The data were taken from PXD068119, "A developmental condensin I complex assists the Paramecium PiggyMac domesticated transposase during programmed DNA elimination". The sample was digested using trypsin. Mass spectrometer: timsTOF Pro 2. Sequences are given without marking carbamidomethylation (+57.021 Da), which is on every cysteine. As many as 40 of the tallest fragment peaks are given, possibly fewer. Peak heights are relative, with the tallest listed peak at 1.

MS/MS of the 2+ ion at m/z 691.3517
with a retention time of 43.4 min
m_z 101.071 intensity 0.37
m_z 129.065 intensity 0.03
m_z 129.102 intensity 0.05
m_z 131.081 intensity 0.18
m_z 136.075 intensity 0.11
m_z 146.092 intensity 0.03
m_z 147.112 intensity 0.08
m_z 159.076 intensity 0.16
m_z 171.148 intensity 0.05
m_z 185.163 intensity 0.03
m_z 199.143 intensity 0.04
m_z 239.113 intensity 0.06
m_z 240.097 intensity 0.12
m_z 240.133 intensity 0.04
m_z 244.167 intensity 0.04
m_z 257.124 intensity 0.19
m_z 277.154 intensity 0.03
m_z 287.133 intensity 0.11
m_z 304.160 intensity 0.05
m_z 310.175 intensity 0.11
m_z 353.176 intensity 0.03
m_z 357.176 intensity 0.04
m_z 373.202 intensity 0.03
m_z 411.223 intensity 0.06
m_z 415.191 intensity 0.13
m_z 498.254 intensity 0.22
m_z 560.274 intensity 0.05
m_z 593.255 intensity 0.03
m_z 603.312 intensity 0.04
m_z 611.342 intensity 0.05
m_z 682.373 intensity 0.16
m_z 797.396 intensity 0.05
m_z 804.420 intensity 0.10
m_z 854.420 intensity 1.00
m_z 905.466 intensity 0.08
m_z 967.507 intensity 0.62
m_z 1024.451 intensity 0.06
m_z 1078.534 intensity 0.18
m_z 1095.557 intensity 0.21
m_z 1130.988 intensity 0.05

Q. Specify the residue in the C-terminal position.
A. K = lysine.

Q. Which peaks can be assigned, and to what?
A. y8+ = 854.420, y9+ = 967.507, immonium Q = 101.071, y4+ = 498.254, y10+ = 1095.557, int. QQ = 257.124, a2+ = 131.081, y10-NH3+ = 1078.534, b2+ = 159.076, y6+ = 682.373, b4+ = 415.191, immonium Y = 136.075, b3+ = 287.133, y2+ = 310.175, y1+ = 147.112, y3+ = 411.223, y1-H2O+ = 129.102, y5+ = 611.342, y7+ = 797.396, int. LGDA = 357.176, y11-H2O++ = 603.312

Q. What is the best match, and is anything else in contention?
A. SAQQLGDALSTYK [confident, 99%]

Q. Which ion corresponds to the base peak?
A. The signal at m/z 854.420 corresponds to y8+, namely the last 8 residues (GDALSTYK), charge 1+.

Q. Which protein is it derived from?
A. Uncharacterized protein (GSPATT00033178001, A0BXQ8), residues 424 to 436 (shared; other genes: 1).

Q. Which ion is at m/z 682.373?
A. The ion observed at m/z 682.373 is y6+. It represents the last 6 residues (ALSTYK), charge 1+.